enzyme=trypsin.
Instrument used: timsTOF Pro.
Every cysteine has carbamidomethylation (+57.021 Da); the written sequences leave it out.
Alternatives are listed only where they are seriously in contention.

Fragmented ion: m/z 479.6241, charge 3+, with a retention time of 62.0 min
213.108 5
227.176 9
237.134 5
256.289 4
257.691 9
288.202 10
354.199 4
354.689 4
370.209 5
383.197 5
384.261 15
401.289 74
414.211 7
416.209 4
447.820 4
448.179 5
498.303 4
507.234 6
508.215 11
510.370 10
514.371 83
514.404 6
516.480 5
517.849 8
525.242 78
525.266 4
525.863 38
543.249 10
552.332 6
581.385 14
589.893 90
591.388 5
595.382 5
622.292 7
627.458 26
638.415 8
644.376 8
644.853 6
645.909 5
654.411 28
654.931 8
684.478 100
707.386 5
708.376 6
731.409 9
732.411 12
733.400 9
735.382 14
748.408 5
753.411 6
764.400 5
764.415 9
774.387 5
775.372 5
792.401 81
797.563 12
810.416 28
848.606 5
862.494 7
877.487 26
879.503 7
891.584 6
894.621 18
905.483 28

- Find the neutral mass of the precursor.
  The calculation (m/z − 1.00728) × 3 returns 1435.850 Da.

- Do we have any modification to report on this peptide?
  Negative.

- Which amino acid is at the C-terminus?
  Arginine [R].

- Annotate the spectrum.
  internal LI (227.18); y4++ (257.69); y2 (288.20); y3-NH3 (384.26); y3 (401.29); internal EQR (414.21); y4 (514.37); b4-H2O (525.24); y9++ (525.86); b4 (543.25); y10-NH3++ (581.39); y10++ (589.89); b5-H2O (622.29); y5 (627.46); y11++ (654.41); y6 (684.48); b6-H2O (735.38); b7-H2O (792.40); y7 (797.56); b7 (810.42); y8 (894.62); b8-H2O (905.48)

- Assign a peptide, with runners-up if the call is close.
  EEQRPLGLILLR
Confidence in the match: 0.99

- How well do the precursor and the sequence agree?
  m/z (calc) = 479.6243; error = -0.4 ppm.

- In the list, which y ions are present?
  y2, y3, y4, y5, y6, y7, y8, y9, y10 and y11.

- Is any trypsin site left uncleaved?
  None were missed.